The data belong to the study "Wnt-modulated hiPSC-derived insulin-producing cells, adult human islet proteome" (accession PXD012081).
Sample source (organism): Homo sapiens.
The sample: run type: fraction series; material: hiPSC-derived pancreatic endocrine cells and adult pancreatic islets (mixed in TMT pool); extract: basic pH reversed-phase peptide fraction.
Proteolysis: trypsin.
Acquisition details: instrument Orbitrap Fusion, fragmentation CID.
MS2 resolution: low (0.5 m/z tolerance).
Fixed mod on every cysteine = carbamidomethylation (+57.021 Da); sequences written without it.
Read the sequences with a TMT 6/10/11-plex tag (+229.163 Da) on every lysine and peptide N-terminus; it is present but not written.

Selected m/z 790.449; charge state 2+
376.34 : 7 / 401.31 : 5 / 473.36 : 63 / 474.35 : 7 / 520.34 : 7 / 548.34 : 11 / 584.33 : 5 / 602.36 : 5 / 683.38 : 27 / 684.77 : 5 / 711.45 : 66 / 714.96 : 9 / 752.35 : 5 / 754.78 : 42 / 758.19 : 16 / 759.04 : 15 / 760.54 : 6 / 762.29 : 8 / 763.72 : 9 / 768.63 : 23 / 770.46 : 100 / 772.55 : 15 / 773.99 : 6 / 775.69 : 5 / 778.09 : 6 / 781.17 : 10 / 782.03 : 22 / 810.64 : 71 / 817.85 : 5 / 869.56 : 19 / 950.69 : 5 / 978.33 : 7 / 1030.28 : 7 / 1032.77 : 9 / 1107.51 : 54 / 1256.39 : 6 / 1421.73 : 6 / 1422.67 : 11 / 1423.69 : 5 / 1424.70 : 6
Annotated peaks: y1 +K = 376.34; y2 +P = 473.36; y3 +E = 602.36; y5 +PA = 770.46; y6 +V = 869.56; y7 +Y = 1032.77; b2 +GN = 401.31; b3 +F = 548.34; b4 +Y = 711.45; b5 +V = 810.64; b8 +PAE = 1107.51; y3-H2O = 584.33; y5-H2O = 752.35; a3 = 520.34; a4 = 683.38; y2 iso1 = 474.35
Candidate: GNFYVPAEPK
Estimated probability: 99%
Molecular formula: C69[13C]8H116N14[15N]2O19; Calculated monoisotopic mass: 1578.8812 Da; Share of listed intensity explained: 64%; Bonds covered: 7 of 9; Protein match: Large ribosomal subunit protein uL30 (RPL7, P18124); Specificity: one end was not made by the enzyme; Order not shown by the fragments: G1-N2, P6-A7